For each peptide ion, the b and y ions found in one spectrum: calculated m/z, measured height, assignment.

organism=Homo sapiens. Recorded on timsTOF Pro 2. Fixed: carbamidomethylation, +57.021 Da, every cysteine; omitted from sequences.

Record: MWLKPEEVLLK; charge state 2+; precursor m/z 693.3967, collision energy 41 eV
<p m="260.197" h="364"/> "y2"
<p m="318.127" h="636"/> "b2"
<p m="373.281" h="443"/> "y3"
<p m="431.211" h="157"/> "b3"
<p m="472.349" h="264"/> "y4"
<p m="601.392" h="614"/> "y5"
<p m="730.435" h="393"/> "y6"
<p m="785.401" h="64"/> "b6"
<p m="827.487" h="1000"/> "y7"
<p m="914.444" h="343"/> "b7"
<p m="955.582" h="286"/> "y8"
<p m="1013.512" h="379"/> "b8"
<p m="1068.666" h="557"/> "y9"
<p m="1126.597" h="393"/> "b9"
<p m="1239.681" h="343"/> "b10"

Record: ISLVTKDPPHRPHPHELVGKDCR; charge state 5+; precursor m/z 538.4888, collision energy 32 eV
<p m="318.150" h="584"/> "y5^2"
<p m="335.150" h="603"/> "y2"
<p m="367.684" h="714"/> "y6^2"
<p m="450.177" h="534"/> "y3"
<p m="488.748" h="491"/> "y8^2"
<p m="557.277" h="615"/> "y9^2"
<p m="605.803" h="584"/> "y10^2"
<p m="635.293" h="1000"/> "y5"
<p m="674.333" h="472"/> "y11^2"
<p m="734.361" h="534"/> "y6"
<p m="757.445" h="416"/> "b7"
<p m="788.441" h="342"/> "b14^2"
<p m="800.910" h="484"/> "y13^2"
<p m="847.445" h="627"/> "y7"
<p m="869.439" h="584"/> "y14^2"
<p m="917.966" h="584"/> "y15^2"
<p m="966.492" h="342"/> "y16^2"
<p m="976.488" h="329"/> "y8"
<p m="1024.006" h="466"/> "y17^2"
<p m="1347.659" h="261"/> "y11"

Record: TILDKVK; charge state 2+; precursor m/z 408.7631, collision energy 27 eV
<p m="374.276" h="215"/> "y3"
<p m="489.303" h="362"/> "y4"
<p m="571.345" h="175"/> "b5"
<p m="602.387" h="1000"/> "y5"
<p m="670.413" h="329"/> "b6"
<p m="715.471" h="439"/> "y6"

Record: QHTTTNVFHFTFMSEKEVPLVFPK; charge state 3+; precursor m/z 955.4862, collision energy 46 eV
<p m="244.166" h="250"/> "y2"
<p m="391.234" h="250"/> "y3"
<p m="569.268" h="240"/> "b5"
<p m="700.439" h="225"/> "y6"
<p m="840.385" h="304"/> "b14^2"
<p m="928.550" h="98"/> "y8"
<p m="929.448" h="382"/> "b8"
<p m="1042.040" h="343"/> "y17^2"
<p m="1056.645" h="186"/> "y9"
<p m="1185.688" h="466"/> "y10"
<p m="1199.119" h="294"/> "y20^2"
<p m="1300.167" h="1000"/> "y22^2"
<p m="1311.146" h="235"/> "b22^2"